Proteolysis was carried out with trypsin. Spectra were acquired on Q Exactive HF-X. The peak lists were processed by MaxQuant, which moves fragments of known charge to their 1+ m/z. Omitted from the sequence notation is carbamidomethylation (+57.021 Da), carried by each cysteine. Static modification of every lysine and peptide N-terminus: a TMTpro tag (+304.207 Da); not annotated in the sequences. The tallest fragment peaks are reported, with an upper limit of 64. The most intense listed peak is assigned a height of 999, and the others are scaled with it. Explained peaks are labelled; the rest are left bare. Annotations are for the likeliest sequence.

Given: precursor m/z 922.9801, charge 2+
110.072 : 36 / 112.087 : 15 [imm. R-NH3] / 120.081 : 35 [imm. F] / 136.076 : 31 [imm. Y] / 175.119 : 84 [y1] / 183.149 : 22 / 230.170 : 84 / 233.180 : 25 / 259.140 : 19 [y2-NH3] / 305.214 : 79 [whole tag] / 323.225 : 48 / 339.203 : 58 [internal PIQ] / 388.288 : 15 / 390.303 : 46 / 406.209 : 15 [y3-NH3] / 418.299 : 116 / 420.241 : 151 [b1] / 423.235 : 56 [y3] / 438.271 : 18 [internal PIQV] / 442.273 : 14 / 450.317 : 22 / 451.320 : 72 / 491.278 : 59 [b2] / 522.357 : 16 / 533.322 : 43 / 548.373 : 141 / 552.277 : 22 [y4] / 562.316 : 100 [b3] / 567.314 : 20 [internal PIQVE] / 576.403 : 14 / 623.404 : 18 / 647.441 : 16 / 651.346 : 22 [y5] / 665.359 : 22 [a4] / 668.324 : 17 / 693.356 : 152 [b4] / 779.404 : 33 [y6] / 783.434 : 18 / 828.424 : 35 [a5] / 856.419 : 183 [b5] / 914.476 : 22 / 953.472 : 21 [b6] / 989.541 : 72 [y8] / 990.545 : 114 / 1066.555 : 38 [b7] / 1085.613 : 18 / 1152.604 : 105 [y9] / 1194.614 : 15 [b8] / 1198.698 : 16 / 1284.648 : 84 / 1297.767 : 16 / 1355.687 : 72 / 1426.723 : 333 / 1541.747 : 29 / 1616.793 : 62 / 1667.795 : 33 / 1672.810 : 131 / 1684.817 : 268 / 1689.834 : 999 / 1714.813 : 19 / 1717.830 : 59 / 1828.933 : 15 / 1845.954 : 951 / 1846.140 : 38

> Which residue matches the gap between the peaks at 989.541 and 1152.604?
A gap of 163.063 fits tyrosine (Y), residue mass 163.063.

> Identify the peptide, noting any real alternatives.
DAAMYPIQVEFTR
Reliability: confident, 99%
Could also be: none